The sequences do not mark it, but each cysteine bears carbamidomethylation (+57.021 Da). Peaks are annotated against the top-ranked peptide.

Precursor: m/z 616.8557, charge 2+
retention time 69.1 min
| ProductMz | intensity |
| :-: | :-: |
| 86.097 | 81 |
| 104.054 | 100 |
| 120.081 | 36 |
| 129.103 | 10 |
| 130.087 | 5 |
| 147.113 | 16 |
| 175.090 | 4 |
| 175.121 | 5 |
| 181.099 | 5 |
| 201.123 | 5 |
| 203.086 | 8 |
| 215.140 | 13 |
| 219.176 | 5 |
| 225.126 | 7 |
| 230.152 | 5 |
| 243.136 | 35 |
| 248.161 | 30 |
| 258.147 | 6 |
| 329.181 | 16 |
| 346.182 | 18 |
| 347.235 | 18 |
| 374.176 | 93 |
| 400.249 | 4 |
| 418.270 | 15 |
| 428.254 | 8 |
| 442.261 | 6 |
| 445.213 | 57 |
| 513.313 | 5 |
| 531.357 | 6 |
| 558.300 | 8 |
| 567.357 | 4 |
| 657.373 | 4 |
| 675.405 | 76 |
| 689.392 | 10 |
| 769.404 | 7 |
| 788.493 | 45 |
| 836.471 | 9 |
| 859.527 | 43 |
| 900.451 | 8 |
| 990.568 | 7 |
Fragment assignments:
| m/z | ion |
|---|---|
| 147.113 | y1 |
| 248.161 | y2 |
| 347.235 | y3 |
| 418.270 | y4 |
| 531.357 | y5 |
| 675.405 | y7 |
| 788.493 | y8 |
| 859.527 | y9 |
| 990.568 | y10 |
| 243.136 | b2 |
| 374.176 | b3 |
| 445.213 | b4 |
| 558.300 | b5 |
| 129.103 | y1-H2O |
| 130.087 | y1-NH3 |
| 230.152 | y2-H2O |
| 225.126 | b2-H2O |
| 215.140 | a2 |
| 346.182 | a3 |
| 175.090 | internal-MA-CO |
| 201.123 | internal-SL |
| 203.086 | internal-MA |
| 258.147 | internal-LGS |
| 329.181 | internal-ALGS |
| 86.097 | immonium L/I |
| 104.054 | immonium M |
Call: [Formyl]-TLMALGSLAVTK
Estimated confidence: 0.90
Modified residues: formylation on the N-terminus
Monoisotopic mass: 1231.6846 Da
Mass error: +9.9 ppm
Intensity explained: 86%
Precursor neutral mass: 1231.697 Da

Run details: Species of origin: Homo sapiens. The sample: material: kidney biopsy, formalin-fixed paraffin-embedded; clinical group: focal segmental glomerulosclerosis (children). The digesting enzyme was trypsin. Fragmentation was carried out by HCD, with Q Exactive HF as the instrument.